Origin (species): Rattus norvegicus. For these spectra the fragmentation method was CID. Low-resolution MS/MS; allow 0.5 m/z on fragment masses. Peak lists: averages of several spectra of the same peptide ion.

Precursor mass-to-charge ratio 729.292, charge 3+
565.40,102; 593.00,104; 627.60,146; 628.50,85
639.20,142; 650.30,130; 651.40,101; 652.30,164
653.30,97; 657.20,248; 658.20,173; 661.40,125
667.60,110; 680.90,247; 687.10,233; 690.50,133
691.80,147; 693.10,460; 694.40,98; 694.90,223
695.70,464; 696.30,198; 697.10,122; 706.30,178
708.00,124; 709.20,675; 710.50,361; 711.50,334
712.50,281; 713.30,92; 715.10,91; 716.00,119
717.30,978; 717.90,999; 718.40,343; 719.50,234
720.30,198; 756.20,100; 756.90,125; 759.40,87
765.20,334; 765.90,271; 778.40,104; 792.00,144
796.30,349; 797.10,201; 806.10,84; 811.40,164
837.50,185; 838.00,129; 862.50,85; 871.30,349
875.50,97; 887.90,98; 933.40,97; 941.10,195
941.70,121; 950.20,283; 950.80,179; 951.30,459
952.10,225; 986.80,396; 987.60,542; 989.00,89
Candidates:
#1 GETPQGSSEEC(+57.02)DLSGSC(+57.02)TER 90%
PTMs: carbamidomethylation on C11 and carbamidomethylation on C17 | Matched intensity: 19% | Bond coverage: 6 of 19 | From protein: Sodium-dependent phosphate transport protein 2C (Slc34a3, Q8K4R8) | Protein positions: 279-298 | Organism: Rattus norvegicus | Residues whose order the peaks leave open: G1-Q5, G6-S7, S8-L13, C17-R20
Matched peaks: 639.20 is b12^2+ or b7-H2O, 652.30 is y5, 657.20 is b7 or y11^2+, 695.70 is b13^2+, 709.20 is y6, 765.20 is y13^2+, 796.30 is y7, 811.40 is b16^2+, 837.50 is y15^2+